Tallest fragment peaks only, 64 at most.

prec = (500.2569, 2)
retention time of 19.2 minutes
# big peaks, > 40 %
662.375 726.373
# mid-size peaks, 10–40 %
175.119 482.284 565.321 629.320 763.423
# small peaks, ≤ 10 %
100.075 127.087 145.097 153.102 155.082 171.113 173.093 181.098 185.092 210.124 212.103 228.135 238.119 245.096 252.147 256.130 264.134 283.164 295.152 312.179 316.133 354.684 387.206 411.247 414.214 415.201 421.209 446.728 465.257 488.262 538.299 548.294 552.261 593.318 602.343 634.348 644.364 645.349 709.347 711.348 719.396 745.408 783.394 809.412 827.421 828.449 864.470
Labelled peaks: 175.119 [y(1)] | 312.179 [y(2)] | 411.247 [y(3)] | 482.284 [y(4)] | 629.320 [y(5)] | 726.373 [y(6)] | 827.421 [y(7)] | 414.214 [y(7) 2+] | 173.093 [b(2)] | 295.152 [y(2)-NH3] | 465.257 [y(4)-NH3] | 565.321 [y(5)-CH4SO] | 662.375 [y(6)-CH4SO] | 709.347 [y(6)-NH3] | 763.423 [y(7)-CH4SO] | 809.412 [y(7)-H2O] | 864.470 [y(8)-CH4SO] | 155.082 [b(2)-H2O] | 256.130 [b(3)-H2O] | 145.097 [a(2)] | 171.113 [internal-AV] | 245.096 [internal-PM[Oxidation]] | 316.133 [internal-PM[Oxidation]A] | 415.201 [internal-PM[Oxidation]AV] | 552.261 [internal-PM[Oxidation]AVH]
First choice: ATTPM[Oxidation]AVHR, 99%
Modifications: oxidation on M5 | Explained intensity: 84% | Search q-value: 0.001 | Protein match: E3 ubiquitin-protein ligase UBR5 (UBR5, O95071) | Organism: Homo sapiens | Observed mass: 998.499 Da | Residues whose order the peaks leave open: A1-T2

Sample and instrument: Derived from Homo sapiens. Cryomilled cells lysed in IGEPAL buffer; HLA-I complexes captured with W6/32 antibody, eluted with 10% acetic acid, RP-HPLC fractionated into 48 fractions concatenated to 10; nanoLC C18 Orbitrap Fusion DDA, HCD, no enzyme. Peptides analyzed as is, no protease digest. The instrument in this experiment was Orbitrap Fusion.